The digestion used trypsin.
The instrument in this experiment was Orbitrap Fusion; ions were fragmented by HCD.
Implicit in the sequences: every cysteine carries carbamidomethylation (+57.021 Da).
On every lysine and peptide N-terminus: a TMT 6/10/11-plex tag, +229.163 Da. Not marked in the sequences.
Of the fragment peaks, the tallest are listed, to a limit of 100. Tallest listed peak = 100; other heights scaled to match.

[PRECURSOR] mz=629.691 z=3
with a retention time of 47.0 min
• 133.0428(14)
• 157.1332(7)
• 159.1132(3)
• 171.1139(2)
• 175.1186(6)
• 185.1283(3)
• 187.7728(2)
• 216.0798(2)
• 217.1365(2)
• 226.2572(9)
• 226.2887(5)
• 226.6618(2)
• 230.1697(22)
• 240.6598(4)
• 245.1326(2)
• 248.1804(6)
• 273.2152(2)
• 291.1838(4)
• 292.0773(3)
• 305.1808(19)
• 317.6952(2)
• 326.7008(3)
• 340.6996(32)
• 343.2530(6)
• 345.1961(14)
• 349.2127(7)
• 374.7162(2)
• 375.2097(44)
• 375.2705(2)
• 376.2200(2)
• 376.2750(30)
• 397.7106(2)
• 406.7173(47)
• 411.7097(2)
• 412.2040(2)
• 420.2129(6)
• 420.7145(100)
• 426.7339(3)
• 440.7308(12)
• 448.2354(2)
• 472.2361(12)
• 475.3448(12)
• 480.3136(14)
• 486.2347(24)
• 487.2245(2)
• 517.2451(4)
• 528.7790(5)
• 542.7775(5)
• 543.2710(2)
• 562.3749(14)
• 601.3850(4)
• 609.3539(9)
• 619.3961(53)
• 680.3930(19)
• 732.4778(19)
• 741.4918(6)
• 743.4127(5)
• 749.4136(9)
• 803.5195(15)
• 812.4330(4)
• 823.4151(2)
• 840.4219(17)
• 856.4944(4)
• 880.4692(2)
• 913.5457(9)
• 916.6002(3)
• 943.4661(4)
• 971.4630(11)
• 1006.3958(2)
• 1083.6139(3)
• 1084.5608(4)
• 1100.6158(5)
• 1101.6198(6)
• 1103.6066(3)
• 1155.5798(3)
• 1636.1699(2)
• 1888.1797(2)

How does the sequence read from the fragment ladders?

The neutral mass of the precursor (m/z 629.691, 3+) is 1886.051 Da.

From a start of water plus a proton (19.018), the y ions read from the C-terminal end:
y1 376.2750: +357.2572 = K(+229.16)
y2 475.3448: +99.0698 = V
y3 562.3749: +87.0301 = S
y4 619.3961: +57.0212 = G
y5 732.4778: +113.0817 = L/I
y6 803.5195: +71.0417 = A
y7 916.6002: +113.0807 = L/I
End of the y ladder to MH+: 970.46 = unidentified residues

b series from the N-terminal end, starting value H+ (1.007):
b1 343.2530: +342.2457 = L/I with the terminal +229.16
b2 480.3136: +137.0606 = H
b3 609.3539: +129.0403 = E
b4 680.3930: +71.0391 = A
b5 840.4219: +160.0289 = C(+57.02)
b6 971.4630: +131.0411 = M
b8 1155.5798: +184.1168 = possibly A + L/I

With a calculated mass of 1886.052 Da, IHEACMLALGSVK is the matched peptide. These steps cannot tell L from I.

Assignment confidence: 99%
Peak annotations: 133.0428 [imm(C(cam))] | 157.1332 [int LA-CO] | 171.1139 [int LG] | 185.1283 [int LA] | 217.1365 [int ML-CO] | 230.1697 [cleaved tag] | 240.6598 [b2²⁺] | 245.1326 [int ML] | 292.0773 [int CM] | 305.1808 [b3²⁺] | 340.6996 [b4²⁺] | 343.2530 [b1] | 376.2750 [y1] | 411.7097 [b5-H2O²⁺] | 420.7145 [b5²⁺] | 475.3448 [y2] | 480.3136 [b2] | 486.2347 [b6²⁺] | 542.7775 [b7²⁺] | 562.3749 [y3] | 601.3850 [y4-H2O] | 609.3539 [b3] | 619.3961 [y4] | 680.3930 [b4] | 732.4778 [y5] | 803.5195 [y6] | 840.4219 [b5] | 916.6002 [y7] | 943.4661 [a6] | 971.4630 [b6] | 1155.5798 [b8]